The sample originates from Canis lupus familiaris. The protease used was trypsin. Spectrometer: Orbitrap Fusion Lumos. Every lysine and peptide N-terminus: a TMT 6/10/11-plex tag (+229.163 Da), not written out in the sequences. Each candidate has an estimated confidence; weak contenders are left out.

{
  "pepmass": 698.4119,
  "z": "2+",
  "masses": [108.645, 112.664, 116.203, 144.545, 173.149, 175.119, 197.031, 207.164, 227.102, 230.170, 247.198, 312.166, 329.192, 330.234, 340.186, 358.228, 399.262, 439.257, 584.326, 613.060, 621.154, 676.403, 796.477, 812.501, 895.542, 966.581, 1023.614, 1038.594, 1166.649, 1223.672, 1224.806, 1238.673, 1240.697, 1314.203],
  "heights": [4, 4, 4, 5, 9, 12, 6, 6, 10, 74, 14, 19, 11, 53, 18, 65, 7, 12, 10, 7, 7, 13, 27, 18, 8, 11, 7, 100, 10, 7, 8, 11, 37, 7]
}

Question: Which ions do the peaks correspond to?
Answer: 175.119 y1, 227.102 internal-PE, 230.170 intact tag, 312.166 y3-NH3, 329.192 y3, 330.234 a1, 340.186 internal-PEI, 358.228 b1, 439.257 internal-PEIV, 584.326 b3, 796.477 b5, 812.501 y8, 895.542 b6, 966.581 b7, 1038.594 y10

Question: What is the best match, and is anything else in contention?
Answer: QPEIVVATPGR [99%]

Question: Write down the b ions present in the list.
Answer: b1, b3, b5, b6 and b7.

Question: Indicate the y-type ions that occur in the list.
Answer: y1, y3, y8 and y10.

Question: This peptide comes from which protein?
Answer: ATP-dependent RNA helicase (DDX24, A0A8C0N043), residues 430 to 440.

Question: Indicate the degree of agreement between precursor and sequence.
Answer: From the calculated m/z, 698.4115, an error of +0.6 ppm follows.